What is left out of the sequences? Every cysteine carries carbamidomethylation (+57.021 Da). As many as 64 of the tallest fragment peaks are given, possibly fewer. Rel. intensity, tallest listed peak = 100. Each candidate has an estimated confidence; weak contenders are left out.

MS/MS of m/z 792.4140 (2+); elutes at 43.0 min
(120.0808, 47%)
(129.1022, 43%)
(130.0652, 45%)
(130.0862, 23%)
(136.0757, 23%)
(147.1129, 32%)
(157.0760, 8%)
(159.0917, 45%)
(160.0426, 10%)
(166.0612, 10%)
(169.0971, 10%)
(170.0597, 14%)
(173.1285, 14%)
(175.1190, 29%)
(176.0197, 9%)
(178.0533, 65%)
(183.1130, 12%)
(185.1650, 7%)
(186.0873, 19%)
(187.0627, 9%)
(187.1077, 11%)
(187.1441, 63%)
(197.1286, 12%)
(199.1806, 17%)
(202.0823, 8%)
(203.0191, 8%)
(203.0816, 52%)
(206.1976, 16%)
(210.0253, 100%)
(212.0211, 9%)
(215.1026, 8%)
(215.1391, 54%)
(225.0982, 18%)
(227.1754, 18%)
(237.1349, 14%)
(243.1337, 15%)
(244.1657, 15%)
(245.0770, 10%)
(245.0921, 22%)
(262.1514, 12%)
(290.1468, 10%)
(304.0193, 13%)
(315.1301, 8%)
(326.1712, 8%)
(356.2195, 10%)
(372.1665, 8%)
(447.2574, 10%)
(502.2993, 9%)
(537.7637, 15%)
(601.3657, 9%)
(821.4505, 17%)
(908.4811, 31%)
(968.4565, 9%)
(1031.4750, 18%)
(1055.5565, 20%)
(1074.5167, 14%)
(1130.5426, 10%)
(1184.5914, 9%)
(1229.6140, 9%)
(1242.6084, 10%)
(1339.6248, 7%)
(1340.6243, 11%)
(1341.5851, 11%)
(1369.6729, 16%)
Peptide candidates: {"TLGQEFSGYVQQVK": "90%"}
Modified residues: none; Calculated monoisotopic mass: 1582.7991 Da; Error: +9.0 ppm; Backbone bonds with an ion: 8 of 13; From protein: Fumarate hydratase, mitochondrial (FH, P07954); Location: 243-256; Protein's organism: Homo sapiens; Specificity: one end was not made by the enzyme; Residues the ladder does not order: T1-L2, G3-Q4, G8-Y9, Q11-V13
Annotated peaks:
  147.1129 y1 +K
  502.2993 y4 +QQV
  601.3657 y5 +V
  821.4505 y7 +GY
  908.4811 y8 +S
  1055.5565 y9 +F
  1184.5914 y10 +E
  1369.6729 y12 +GQ
  215.1391 b2 +TL
  129.1022 y1-H2O
  130.0862 y1-NH3
  197.1286 b2-H2O
  187.1441 a2
  244.1657 a3
  315.1301 GQE internal
  120.0808 imm(F)
  136.0757 imm(Y)

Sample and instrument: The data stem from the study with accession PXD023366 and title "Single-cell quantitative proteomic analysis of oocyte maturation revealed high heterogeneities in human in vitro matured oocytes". This one is from Homo sapiens. Proteins were digested with trypsin. Fragment spectra were generated by HCD and measured on Q Exactive HF.